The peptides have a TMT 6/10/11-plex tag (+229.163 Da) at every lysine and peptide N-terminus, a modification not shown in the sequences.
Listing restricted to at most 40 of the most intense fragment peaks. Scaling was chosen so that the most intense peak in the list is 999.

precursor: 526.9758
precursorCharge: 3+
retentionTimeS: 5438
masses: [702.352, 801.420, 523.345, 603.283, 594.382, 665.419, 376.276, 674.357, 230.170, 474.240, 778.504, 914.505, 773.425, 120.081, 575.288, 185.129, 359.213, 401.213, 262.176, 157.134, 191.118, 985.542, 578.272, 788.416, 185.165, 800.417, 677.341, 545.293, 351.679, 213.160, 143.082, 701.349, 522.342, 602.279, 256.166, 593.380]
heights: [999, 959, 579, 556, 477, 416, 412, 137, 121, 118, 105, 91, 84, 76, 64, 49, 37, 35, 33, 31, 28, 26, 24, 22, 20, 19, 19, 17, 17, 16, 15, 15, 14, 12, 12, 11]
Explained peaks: none made
Candidate peptides: none found
Neutral mass: 1577.906 Da

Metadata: The origin of the sample is Drosophila melanogaster. Sample conditions: run type: fraction series; strain: w1118; material: thorax (skeletal muscle), male; mixed conditions: age 1 week and 8 weeks; fraction: 12. Protease: trypsin. Which instrument and fragmentation? Orbitrap Fusion and HCD.